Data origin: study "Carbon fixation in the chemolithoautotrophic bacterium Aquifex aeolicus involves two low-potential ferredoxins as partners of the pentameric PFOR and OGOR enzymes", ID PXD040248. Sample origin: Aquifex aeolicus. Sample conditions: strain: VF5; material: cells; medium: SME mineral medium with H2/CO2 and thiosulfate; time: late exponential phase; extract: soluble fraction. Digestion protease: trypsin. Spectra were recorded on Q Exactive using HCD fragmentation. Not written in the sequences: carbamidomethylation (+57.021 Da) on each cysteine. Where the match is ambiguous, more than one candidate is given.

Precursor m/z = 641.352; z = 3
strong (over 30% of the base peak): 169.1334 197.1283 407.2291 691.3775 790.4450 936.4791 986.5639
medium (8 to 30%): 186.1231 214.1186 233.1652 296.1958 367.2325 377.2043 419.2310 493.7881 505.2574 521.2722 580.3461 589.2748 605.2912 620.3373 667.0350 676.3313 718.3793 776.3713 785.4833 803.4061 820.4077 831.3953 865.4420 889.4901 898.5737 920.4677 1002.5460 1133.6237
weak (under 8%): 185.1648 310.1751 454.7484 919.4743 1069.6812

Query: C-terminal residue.
Lysine (K)

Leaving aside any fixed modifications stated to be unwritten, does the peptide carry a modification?
No, nothing to report.

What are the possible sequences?
LFKEEAFAPVVAVNPYK, probability 99%

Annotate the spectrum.
internal PV-CO	169.13
b_3-H2O++	186.12
internal PV	197.13
internal VN	214.12
a_2+	233.17
internal PVV	296.20
y_2+	310.18
internal APVV	367.23
y_3+	407.23
y_9++	493.79
y_4+	521.27
internal PVVAVN	580.35
y_5+	620.34
y_6+	691.38
b_6+	718.38
y_7+	790.45
b_7+	865.44
b_8+	936.48
y_9+	986.56

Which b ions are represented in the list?
b6, b7 and b8.

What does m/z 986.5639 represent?
The peak at m/z 986.5639 is assigned to y_9+, which represents the last 9 residues (PVVAVNPYK), charge 1+.